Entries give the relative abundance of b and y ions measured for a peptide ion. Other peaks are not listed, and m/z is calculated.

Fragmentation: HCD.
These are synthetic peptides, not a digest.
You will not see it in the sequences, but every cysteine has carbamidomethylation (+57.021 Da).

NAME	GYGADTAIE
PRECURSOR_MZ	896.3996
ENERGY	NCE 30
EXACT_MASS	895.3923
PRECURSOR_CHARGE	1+
Peak m/z	rel_int	Ion
221.092	0.330	b2
261.145	0.330	y2
278.114	0.511	b3
349.151	0.398	b4
464.178	0.500	b5
565.225	0.409	b6
636.262	1.000	b7
749.346	0.239	b8
//

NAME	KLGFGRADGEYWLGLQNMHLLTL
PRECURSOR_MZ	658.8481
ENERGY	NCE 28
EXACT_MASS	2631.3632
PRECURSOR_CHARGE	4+
Peak m/z	rel_int	Ion
132.102	0.570	y1
233.150	0.850	y2
242.186	0.040	b2
346.234	0.020	y3
423.235	0.080	b8²⁺
460.895	0.110	b12³⁺
485.263	0.040	y8²⁺
498.589	0.040	b13³⁺
516.267	0.080	b10²⁺
517.597	0.060	b14³⁺
541.805	0.020	y9²⁺
555.291	0.020	b15³⁺
570.316	0.020	y10²⁺
596.377	0.040	y5
597.799	0.500	b11²⁺
635.992	0.040	b17³⁺
690.838	0.950	b12²⁺
725.358	0.570	b19³⁺
727.417	0.040	y6
747.380	0.580	b13²⁺
763.053	0.740	b20³⁺
775.891	1.000	b14²⁺
800.748	0.450	b21³⁺
801.429	0.440	y13²⁺
832.433	0.220	b15²⁺
834.430	0.180	b22³⁺
835.430	0.060	y22³⁺
841.460	0.170	y7
845.463	0.040	b8
865.950	0.050	y14²⁺
896.462	0.070	b16²⁺
953.484	0.090	b17²⁺
969.519	0.140	y8
1019.004	0.110	b18²⁺
1031.527	0.020	b10
1082.603	0.030	y9
1087.534	0.050	b19²⁺
1139.624	0.100	y10
1144.076	0.030	b20²⁺
1194.590	0.050	b11
//

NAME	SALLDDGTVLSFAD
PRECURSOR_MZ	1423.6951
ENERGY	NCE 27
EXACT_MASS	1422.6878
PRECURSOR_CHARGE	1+
Peak m/z	rel_int	Ion
272.160	0.117	b3
352.150	0.033	y3
385.245	0.133	b4
439.182	0.033	y4
500.271	0.167	b5
552.266	0.117	y5
615.298	0.217	b6
651.335	0.167	y6
672.320	0.117	b7
752.383	0.067	y7
773.368	0.567	b8
809.404	0.217	y8
872.436	1.000	b9
924.431	0.050	y9
985.520	0.600	b10
1039.458	0.050	y10
1072.552	0.317	b11
1152.542	0.067	y11
1219.620	0.133	b12
1265.626	0.050	y12
1290.658	0.217	b13
//

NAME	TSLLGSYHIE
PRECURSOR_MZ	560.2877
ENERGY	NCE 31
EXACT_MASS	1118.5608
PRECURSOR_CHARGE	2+
Peak m/z	rel_int	Ion
148.060	0.030	y1
189.087	0.350	b2
261.145	0.040	y2
302.171	0.400	b3
398.203	0.230	y3
409.706	0.030	y7²⁺
415.255	0.050	b4
466.248	0.020	y8²⁺
561.267	0.080	y4
648.299	0.100	y5
705.320	1.000	y6
722.372	0.040	b7
818.404	0.610	y7
859.431	0.010	b8
931.488	0.220	y8
1018.520	0.040	y9
//

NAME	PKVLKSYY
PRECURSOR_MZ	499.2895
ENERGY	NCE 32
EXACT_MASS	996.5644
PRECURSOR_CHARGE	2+
Peak m/z	rel_int	Ion
182.081	0.910	y1
226.155	1.000	b2
283.705	0.030	b5²⁺
325.223	0.520	b3
327.221	0.050	b6²⁺
345.145	0.220	y2
408.753	0.320	b7²⁺
432.177	0.050	y3
438.307	0.190	b4
450.763	0.510	y7²⁺
560.271	0.450	y4
566.402	0.120	b5
653.434	0.050	b6
673.356	0.400	y5
772.424	0.660	y6
816.498	0.080	b7
900.519	0.390	y7
//

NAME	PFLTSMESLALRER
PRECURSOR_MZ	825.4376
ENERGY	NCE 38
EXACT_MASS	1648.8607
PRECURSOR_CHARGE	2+
Peak m/z	rel_int	Ion
175.119	0.370	y1
245.128	1.000	b2
304.162	0.060	y2
358.213	0.210	b3
422.754	0.060	y7²⁺
459.260	0.060	b4
596.311	0.060	y10²⁺
644.384	0.060	y5
646.835	0.110	y11²⁺
703.377	0.140	y12²⁺
776.911	0.160	y13²⁺
844.500	0.130	y7
973.543	0.070	y8
1104.583	0.100	y9
1191.615	0.120	y10
1292.663	0.130	y11
1346.714	0.060	b12
1405.747	0.090	y12
1475.756	0.050	b13
1552.815	0.030	y13
//

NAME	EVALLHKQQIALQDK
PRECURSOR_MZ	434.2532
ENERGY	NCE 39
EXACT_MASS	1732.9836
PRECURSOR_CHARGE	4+
Peak m/z	rel_int	Ion
147.113	0.620	y1
229.118	0.020	b2
262.140	1.000	y2
344.205	0.030	y6²⁺
390.198	0.410	y3
396.242	0.120	b7²⁺
403.563	0.020	y10³⁺
411.243	0.080	b11³⁺
441.258	0.080	y11³⁺
472.264	0.030	y8²⁺
503.282	0.640	y4
536.311	0.110	y9²⁺
574.320	0.820	y5
604.841	0.250	y10²⁺
661.383	0.090	y11²⁺
687.404	0.170	y6
815.462	0.070	y7
943.521	0.160	y8
1071.616	0.130	y9
//

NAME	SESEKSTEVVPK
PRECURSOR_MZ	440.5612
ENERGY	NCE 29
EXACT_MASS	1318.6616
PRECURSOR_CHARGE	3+
Peak m/z	rel_int	Ion
147.113	0.110	y1
217.082	0.360	b2
244.166	1.000	y2
304.114	0.020	b3
343.234	0.110	y3
442.302	0.080	y4
444.263	0.150	y8²⁺
508.785	0.030	y9²⁺
552.301	0.420	y10²⁺
561.251	0.020	b5
571.345	0.060	y5
616.822	0.030	y11²⁺
672.393	0.050	y6
759.425	0.170	y7
878.374	0.040	b8
887.520	0.070	y8
977.442	0.020	b9
//

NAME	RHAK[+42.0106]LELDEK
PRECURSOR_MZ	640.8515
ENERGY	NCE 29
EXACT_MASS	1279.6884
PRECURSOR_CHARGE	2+
Peak m/z	rel_int	Ion
147.113	0.270	y1
276.155	0.540	y2
294.167	0.040	b2
365.204	0.020	b3
389.222	0.120	b6²⁺
391.182	0.130	y3
445.764	0.020	b7²⁺
503.277	0.210	b8²⁺
504.266	0.130	y4
535.310	0.120	b4
562.801	0.020	y9²⁺
567.799	0.080	b9²⁺
633.309	0.080	y5
648.394	0.140	b5
746.393	0.050	y6
777.437	0.290	b6
890.521	0.190	b7
987.536	0.050	y8
1005.548	1.000	b8
1124.595	0.050	y9
1134.590	0.280	b9
//

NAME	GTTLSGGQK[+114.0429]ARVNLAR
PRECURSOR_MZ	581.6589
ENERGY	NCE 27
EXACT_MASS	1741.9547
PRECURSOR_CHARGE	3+
Peak m/z	rel_int	Ion
159.076	0.020	b2
260.124	0.030	b3
373.208	0.010	b4
460.240	0.010	b5
521.317	0.010	y8²⁺
585.347	0.020	y9²⁺
613.857	0.060	y10²⁺
642.368	0.390	y11²⁺
685.884	1.000	y12²⁺
742.426	0.260	y13²⁺
792.950	0.150	y14²⁺
//

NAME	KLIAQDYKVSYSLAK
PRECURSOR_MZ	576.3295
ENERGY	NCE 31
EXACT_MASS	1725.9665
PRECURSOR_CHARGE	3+
Peak m/z	rel_int	Ion
147.113	0.410	y1
218.150	0.410	y2
242.186	0.180	b2
331.234	0.103	y3
355.270	0.180	b3
418.266	0.154	y4
426.307	0.103	b4
448.266	0.205	y8²⁺
529.798	0.590	y9²⁺
554.366	0.077	b5
581.329	0.154	y5
587.311	0.077	y10²⁺
651.340	0.180	y11²⁺
668.361	0.744	y6
669.393	0.693	b6
686.859	0.718	y12²⁺
698.877	0.026	b12²⁺
743.401	1.000	y13²⁺
767.430	0.872	y7
790.938	0.051	b14²⁺
799.943	0.641	y14²⁺
832.456	0.180	b7
895.525	0.180	y8
960.551	0.051	b8
1058.588	0.077	y9
1173.615	0.128	y10
1301.674	0.026	y11
1372.711	0.051	y12
//

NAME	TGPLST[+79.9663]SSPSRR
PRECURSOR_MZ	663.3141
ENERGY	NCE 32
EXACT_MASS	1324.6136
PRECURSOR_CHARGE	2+
Peak m/z	rel_int	Ion
175.119	0.720	y1
256.129	0.640	b3
369.213	0.280	b4
515.305	0.280	y4
584.280	1.000	y10²⁺
602.337	0.270	y5
612.790	0.270	y11²⁺
689.369	0.850	y6
957.415	0.230	y8
//

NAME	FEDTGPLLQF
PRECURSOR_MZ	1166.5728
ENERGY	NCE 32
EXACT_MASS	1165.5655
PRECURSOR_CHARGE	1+
Peak m/z	rel_int	Ion
277.118	0.760	b2
294.145	0.480	y2
392.145	0.400	b3
407.229	0.300	y3
493.193	0.260	b4
550.214	0.420	b5
617.366	1.000	y5
647.267	0.260	b6
674.387	0.220	y6
760.351	0.850	b7
873.435	0.530	b8
890.462	0.050	y8
1001.494	0.170	b9
//

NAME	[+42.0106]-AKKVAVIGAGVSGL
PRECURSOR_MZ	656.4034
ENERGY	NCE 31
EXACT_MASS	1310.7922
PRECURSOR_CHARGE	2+
Peak m/z	rel_int	Ion
132.102	0.440	y1
189.123	0.460	y2
242.150	0.100	b2
276.155	1.000	y3
370.245	0.360	b3
375.224	0.090	y4
432.245	0.150	y5
469.295	0.730	b10²⁺
503.282	0.110	y6
518.829	0.140	b11²⁺
540.350	0.430	b5
560.304	0.440	y7
562.345	0.180	b12²⁺
590.856	0.120	b13²⁺
599.880	0.070	y13²⁺
639.419	0.770	b6
673.388	0.310	y8
752.503	0.740	b7
772.456	0.050	y9
809.524	0.180	b8
880.561	0.330	b9
937.583	0.790	b10
1036.651	0.640	b11
1070.657	0.060	y12
1123.683	0.090	b12
1180.705	0.050	b13
//